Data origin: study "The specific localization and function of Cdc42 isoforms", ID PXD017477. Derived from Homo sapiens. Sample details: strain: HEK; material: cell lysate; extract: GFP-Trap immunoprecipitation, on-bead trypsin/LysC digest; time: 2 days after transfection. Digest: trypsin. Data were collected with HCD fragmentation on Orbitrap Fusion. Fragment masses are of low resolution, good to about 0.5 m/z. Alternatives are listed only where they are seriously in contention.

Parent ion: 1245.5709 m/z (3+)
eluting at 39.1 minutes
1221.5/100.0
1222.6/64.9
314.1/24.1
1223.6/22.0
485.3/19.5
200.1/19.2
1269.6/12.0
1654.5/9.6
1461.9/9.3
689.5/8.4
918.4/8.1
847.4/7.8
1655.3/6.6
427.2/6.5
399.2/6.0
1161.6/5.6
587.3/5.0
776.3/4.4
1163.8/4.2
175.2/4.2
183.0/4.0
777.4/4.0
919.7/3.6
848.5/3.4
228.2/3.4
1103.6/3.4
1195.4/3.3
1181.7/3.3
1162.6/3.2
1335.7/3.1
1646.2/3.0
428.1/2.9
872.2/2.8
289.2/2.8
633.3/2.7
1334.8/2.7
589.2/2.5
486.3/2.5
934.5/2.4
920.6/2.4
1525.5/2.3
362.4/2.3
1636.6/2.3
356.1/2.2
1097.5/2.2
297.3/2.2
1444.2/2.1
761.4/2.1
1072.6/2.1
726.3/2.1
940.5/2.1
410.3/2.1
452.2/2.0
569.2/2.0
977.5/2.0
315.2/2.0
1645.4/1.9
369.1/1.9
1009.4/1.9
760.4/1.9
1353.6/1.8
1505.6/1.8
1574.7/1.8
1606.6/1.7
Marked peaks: y(5) (587.3) | y(7) (761.4) | y(26)^2 (1461.9) | y(30)^2 (1654.5) | y(33)^3 (1221.5) | b(2) (200.1) | b(3) (314.1) | b(4) (427.2) | b(7) (726.3) | b(26)^2 (1444.2) | y(5)-H2O (569.2) | b(2)-NH3 (183.0)
Matches: {"AQNLPDSSPTQNYISMHSSQN(deam)VQTQESSSPQSQK": 0.20, "AQNLPDSSPTQNYISMHSSQNVQ(deam)TQESSSPQSQK": 0.15, "AQNLPDSSPTQNYISMHSSQNVQTQESSSPQSQK at M+1": 0.15, "AQNLPDSSPTQNYISMHSSQNVQTQ(deam)ESSSPQSQK": 0.15}